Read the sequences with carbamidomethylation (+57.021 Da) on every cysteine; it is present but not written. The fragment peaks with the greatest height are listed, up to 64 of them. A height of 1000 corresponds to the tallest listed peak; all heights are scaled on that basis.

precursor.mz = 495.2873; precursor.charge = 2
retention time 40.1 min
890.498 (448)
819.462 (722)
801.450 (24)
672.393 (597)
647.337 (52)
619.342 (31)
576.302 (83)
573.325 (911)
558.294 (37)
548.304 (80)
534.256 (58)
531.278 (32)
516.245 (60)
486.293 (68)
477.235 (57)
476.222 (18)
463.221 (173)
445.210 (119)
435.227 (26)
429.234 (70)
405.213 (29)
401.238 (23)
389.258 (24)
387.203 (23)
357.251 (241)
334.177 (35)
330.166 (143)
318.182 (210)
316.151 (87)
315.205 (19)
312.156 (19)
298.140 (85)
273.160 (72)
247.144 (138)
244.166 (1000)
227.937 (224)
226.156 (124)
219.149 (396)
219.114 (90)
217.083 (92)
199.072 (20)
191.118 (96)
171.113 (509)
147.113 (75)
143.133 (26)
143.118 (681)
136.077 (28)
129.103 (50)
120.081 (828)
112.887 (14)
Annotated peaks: y1 147.11; y2 244.17; y3 357.25; y4 486.29; y5 573.33; y6 672.39; y7 819.46; y8 890.50; b2 171.11; b3 318.18; y1-H2O 129.10; y2-H2O 226.16; y7-H2O 801.45; a2 143.12; internal-AF-CO 191.12; internal-SE-H2O 199.07; internal-SE 217.08; internal-AF 219.11; internal-FV-CO 219.15; internal-FV 247.14; internal-VSE-H2O 298.14; internal-SEL-H2O 312.16; internal-VSE 316.15; internal-SEL 330.17; internal-FVS 334.18; internal-AFVS 405.21; internal-VSEL 429.23; internal-FVSE 463.22; immonium F 120.08
Proposed sequence: VAFVSELPK (99%)
PTMs: none
Bonds covered: 8 of 8
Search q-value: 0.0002
Species: Heterocephalus glaber

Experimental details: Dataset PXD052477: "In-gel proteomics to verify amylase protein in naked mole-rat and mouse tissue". Organisms in this study: Mus musculus and Heterocephalus glaber. Recorded for this sample: extract: in-gel tryptic digest. The digesting enzyme was trypsin. Acquired on Orbitrap Exploris 480 with HCD.